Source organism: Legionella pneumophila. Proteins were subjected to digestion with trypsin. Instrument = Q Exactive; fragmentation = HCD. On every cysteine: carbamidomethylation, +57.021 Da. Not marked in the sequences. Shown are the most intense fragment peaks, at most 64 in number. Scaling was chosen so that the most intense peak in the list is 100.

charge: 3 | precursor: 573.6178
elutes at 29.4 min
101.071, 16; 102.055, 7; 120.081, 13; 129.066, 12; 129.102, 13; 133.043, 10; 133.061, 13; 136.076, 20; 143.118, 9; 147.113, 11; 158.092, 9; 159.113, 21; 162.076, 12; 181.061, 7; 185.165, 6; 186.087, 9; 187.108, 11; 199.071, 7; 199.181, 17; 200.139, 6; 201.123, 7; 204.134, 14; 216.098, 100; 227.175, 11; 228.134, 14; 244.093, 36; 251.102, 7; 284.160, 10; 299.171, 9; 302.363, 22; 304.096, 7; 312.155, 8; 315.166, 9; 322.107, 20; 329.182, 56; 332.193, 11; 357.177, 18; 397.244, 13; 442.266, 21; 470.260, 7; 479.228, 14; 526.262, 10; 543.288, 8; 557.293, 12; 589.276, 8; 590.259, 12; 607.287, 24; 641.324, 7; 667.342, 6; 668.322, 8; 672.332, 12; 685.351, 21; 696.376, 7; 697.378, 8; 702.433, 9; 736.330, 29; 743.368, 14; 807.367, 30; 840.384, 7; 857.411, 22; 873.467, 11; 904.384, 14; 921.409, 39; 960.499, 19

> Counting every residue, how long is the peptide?
Residue count: 15.

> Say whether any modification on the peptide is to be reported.
Yes. Modification(s): oxidation on M12.

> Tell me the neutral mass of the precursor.
The value is 1717.832 Da, the product of (m/z − 1.00728) and 3.

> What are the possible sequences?
TNIIDQINAEQM(ox)QGK
Confidence in the match: confident
Alternative assignments: nothing close

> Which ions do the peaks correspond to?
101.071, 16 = Imm-Q; 102.055, 7 = Imm-E; 120.081, 13 = ?; 129.066, 12 = ?; 129.102, 13 = y1-18; 133.043, 10 = ?; 133.061, 13 = ?; 136.076, 20 = ?; 143.118, 9 = ?; 147.113, 11 = y1; 158.092, 9 = NA-28 internal; 159.113, 21 = ?; 162.076, 12 = ?; 181.061, 7 = ?; 185.165, 6 = ?; 186.087, 9 = NA internal; 187.108, 11 = y2-17; 199.071, 7 = b2-17; 199.181, 17 = II-28 internal; 200.139, 6 = NI-28 internal; 201.123, 7 = ?; 204.134, 14 = y2; 216.098, 100 = b2; 227.175, 11 = II internal; 228.134, 14 = NI internal; 244.093, 36 = DQ internal; 251.102, 7 = ?; 284.160, 10 = ?; 299.171, 9 = INA internal; 302.363, 22 = ?; 304.096, 7 = ?; 312.155, 8 = b3-17; 315.166, 9 = y3-17; 322.107, 20 = ?; 329.182, 56 = b3; 332.193, 11 = y3; 357.177, 18 = IDQ internal; 397.244, 13 = ?; 442.266, 21 = b4; 470.260, 7 = IIDQ internal; 479.228, 14 = y4; 526.262, 10 = ?; 543.288, 8 = y5-64; 557.293, 12 = b5; 589.276, 8 = ?; 590.259, 12 = y5-17; 607.287, 24 = y5; 641.324, 7 = ?; 667.342, 6 = b6-18; 668.322, 8 = b6-17; 672.332, 12 = y6-64; 685.351, 21 = b6; 696.376, 7 = ?; 697.378, 8 = ?; 702.433, 9 = ?; 736.330, 29 = y6; 743.368, 14 = y13-18^2; 807.367, 30 = y7; 840.384, 7 = ?; 857.411, 22 = y8-64; 873.467, 11 = ?; 904.384, 14 = y8-17; 921.409, 39 = y8; 960.499, 19 = ?

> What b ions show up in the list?
b2, b3, b4, b5 and b6.

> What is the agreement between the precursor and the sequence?
Expected m/z 573.6174; deviation +0.6 ppm.

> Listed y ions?
y1, y2, y3, y4, y5, y6, y7 and y8.